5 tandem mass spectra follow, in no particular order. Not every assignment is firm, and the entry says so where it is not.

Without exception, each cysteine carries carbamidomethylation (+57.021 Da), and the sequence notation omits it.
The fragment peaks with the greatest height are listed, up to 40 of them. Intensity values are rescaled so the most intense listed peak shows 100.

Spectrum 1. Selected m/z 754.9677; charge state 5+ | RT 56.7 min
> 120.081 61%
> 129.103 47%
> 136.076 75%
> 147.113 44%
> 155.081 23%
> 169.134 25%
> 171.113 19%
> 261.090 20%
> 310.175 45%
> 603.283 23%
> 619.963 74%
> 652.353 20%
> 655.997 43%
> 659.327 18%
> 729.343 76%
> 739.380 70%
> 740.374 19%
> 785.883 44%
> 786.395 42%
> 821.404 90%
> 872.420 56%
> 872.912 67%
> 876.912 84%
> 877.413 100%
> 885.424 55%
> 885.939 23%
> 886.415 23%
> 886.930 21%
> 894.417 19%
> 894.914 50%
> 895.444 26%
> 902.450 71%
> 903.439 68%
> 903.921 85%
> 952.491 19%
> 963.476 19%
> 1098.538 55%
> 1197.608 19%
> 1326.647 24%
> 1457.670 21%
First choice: LGSNDKEIMKELM[+15.9949]ENGPVQALMEVHEDFFLYK
Confidence: tentative
Other contenders: LGSNDKEIM[+15.9949]KELMENGPVQALMEVHEDFFLYK (tentative)
Organism: Homo sapiens | Neutral mass: 3769.802 Da
Fragment assignments, assuming the first: {"y1": 147.113, "y2": 310.175, "y8": 1098.538, "y9": 1197.608, "y10": 1326.647, "y11": 1457.670, "y11^2+": 729.343, "y12^2+": 785.883, "y13^2+": 821.404, "y14^2+": 885.424, "y16^3+": 655.997, "b2": 171.113, "b16^2+": 903.439, "y1-18": 129.103, "y14-17^2+": 876.912, "b16-18^2+": 894.417, "b16-17^2+": 894.914, "int. GP": 155.081, "int. ME": 261.090, "Imm-F": 120.081, "Imm-Y": 136.076, "y14-17^2+ isotope": 877.413}

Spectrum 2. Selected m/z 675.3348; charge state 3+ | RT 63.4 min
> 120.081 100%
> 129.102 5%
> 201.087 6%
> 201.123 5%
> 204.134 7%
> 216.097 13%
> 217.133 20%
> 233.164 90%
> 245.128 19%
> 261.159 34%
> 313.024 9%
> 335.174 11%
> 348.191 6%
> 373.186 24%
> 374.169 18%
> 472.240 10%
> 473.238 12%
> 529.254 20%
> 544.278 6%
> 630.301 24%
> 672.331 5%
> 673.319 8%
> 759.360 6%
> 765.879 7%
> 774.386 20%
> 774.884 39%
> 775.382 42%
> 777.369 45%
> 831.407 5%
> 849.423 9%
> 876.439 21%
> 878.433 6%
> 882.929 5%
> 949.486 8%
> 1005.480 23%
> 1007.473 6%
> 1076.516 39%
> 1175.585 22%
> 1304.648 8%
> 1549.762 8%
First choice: FLSQPFQ[+0.9840]VAEVFTGHMGK
Confidence: leaning
Other contenders: FLSQ[+0.9840]PFQVAEVFTGHMGK (doubtful)
Organism: Homo sapiens | Neutral mass: 2022.983 Da
Fragment assignments, assuming the first: {"y2": 204.134, "y3": 335.174, "y5": 529.254, "y6": 630.301, "y7": 777.369, "y8": 876.439, "y9": 1005.480, "y10": 1076.516, "y11": 1175.585, "y14^2+": 774.884, "b2": 261.159, "b3": 348.191, "y1-18": 129.102, "y7-18": 759.360, "y14-18^2+": 765.879, "b7-18": 831.407, "a2": 233.164, "int. AE": 201.087, "int. LS": 201.123, "int. SQ": 216.097, "int. PF-28": 217.133, "int. PF": 245.128, "int. QPF": 373.186, "int. PFQ[+0.9840]": 374.169, "int. PFQ[+0.9840]V": 473.238, "int. PFQ[+0.9840]VA": 544.278, "int. PFQ[+0.9840]VAE": 673.319, "Imm-F": 120.081, "y14^2+ isotope": 775.382}

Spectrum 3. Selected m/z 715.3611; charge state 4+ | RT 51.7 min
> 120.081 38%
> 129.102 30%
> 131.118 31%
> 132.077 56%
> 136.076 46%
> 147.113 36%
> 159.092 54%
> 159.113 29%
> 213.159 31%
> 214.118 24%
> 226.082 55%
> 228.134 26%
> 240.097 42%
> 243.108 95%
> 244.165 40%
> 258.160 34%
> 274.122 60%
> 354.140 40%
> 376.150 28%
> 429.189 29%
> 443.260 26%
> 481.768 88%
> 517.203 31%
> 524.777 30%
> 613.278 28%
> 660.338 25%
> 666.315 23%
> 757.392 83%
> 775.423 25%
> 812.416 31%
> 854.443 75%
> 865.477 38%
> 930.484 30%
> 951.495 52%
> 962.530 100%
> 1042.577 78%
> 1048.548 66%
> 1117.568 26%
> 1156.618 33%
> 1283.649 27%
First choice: NQWVNLNEPEEEKKAPPPPPTSMPK as its M+1 isotope
Confidence: fairly confident
Organism: Homo sapiens | Neutral mass: 2857.415 Da (M+1 peak)
Fragment assignments: {"y1": 147.113, "y2": 244.165, "y6": 660.338, "y7": 757.392, "y8": 854.443, "y9": 951.495, "y10": 1048.548, "y10^2+": 524.777, "y17^2+": 930.484, "b2": 243.108, "b3": 429.189, "y1-18": 129.102, "b2-17": 226.082, "int. PEEEK": 613.278, "Imm-W": 159.092}

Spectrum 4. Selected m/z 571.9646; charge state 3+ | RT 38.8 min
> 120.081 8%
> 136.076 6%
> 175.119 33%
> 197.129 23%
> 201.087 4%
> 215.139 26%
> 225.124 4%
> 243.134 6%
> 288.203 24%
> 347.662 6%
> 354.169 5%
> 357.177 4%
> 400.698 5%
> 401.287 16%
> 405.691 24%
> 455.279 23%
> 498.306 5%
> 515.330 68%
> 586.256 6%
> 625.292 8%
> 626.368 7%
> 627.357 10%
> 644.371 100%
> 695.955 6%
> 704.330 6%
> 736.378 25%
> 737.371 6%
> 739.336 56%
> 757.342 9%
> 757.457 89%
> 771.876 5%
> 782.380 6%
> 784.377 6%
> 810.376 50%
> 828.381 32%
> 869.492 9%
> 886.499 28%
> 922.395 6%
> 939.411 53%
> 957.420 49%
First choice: Q[+0.9840]LERDNAELENLIR
Confidence: confident
Error: +1.5 ppm | Neutral mass: 1712.872 Da
Fragment assignments: {"y1": 175.119, "y2": 288.203, "y3": 401.287, "y4": 515.330, "y5": 644.371, "y6": 757.457, "y7": 886.499, "y12^2+": 736.378, "b2": 243.134, "b6": 757.342, "b7": 828.381, "b8": 957.420, "y4-17": 498.306, "y5-18": 626.368, "b2-18": 225.124, "b3-18": 354.169, "b5-18": 625.292, "b6-18": 739.336, "b7-18": 810.376, "b7-18^2+": 405.691, "b8-18": 939.411, "a2": 215.139, "int. AE": 201.087, "int. LEN": 357.177}

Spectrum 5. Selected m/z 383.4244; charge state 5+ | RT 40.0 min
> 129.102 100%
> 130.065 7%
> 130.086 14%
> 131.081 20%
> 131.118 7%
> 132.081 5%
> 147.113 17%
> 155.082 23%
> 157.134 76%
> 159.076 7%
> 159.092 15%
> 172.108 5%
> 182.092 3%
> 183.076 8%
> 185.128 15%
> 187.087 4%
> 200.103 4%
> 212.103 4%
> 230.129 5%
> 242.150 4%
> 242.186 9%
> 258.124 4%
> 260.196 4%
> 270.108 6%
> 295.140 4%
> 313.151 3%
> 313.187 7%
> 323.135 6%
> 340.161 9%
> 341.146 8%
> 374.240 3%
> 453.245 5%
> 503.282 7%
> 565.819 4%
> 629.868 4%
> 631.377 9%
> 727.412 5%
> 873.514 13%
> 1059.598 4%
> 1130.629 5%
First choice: ALQASALKAWGGKKENLK
Confidence: confident
Error: -2.0 ppm | Organism: Homo sapiens | Neutral mass: 1912.086 Da
Fragment assignments: {"y1": 147.113, "y2": 260.196, "y3": 374.240, "y4": 503.282, "y5": 631.377, "y8": 873.514, "y9": 1059.598, "y10": 1130.629, "y10^2+": 565.819, "y11^2+": 629.868, "b2": 185.128, "b3": 313.187, "y1-18": 129.102, "y1-17": 130.086, "y2-18": 242.186, "b5-18": 453.245, "a2": 157.134, "int. AS-28": 131.081, "int. AS": 159.076, "int. QA-28": 172.108, "int. QA": 200.103, "int. AW-28": 230.129, "int. LQ": 242.150, "int. AW": 258.124, "Imm-W": 159.092}

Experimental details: Sample organism: Homo sapiens. Protease for the digest: trypsin. Fragmentation mode: HCD.